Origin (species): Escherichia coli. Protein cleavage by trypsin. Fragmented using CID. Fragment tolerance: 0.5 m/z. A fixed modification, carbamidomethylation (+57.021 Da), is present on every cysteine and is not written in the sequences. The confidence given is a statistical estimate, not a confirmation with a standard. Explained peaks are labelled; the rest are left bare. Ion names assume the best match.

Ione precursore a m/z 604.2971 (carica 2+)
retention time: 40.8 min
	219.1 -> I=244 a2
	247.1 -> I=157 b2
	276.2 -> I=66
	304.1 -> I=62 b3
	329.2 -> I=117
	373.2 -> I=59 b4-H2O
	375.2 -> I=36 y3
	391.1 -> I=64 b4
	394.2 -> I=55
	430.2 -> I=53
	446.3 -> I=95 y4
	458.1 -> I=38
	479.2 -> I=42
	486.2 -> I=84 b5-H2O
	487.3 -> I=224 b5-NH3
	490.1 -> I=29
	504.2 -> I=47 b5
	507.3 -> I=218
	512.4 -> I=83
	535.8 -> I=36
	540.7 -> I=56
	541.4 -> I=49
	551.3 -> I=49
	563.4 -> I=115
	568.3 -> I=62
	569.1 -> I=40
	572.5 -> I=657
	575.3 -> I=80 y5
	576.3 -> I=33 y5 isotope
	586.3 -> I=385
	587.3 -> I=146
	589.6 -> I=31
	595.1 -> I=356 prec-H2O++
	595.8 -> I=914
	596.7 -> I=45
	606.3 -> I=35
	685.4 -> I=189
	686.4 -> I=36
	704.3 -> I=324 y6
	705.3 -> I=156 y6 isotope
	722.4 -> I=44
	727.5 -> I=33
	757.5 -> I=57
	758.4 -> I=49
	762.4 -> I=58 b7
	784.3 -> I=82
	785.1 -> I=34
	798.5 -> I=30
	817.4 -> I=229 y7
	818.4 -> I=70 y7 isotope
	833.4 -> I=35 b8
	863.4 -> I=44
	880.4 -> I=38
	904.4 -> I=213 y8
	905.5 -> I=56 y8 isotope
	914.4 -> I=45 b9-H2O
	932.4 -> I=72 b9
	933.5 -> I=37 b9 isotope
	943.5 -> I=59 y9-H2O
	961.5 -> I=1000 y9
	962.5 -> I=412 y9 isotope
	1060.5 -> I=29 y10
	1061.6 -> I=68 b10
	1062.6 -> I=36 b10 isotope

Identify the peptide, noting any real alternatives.
M[Oxidation]VGSIEEAVEK (prob. 0.99)

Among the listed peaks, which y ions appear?
y3, y4, y5, y6, y7, y8, y9 and y10.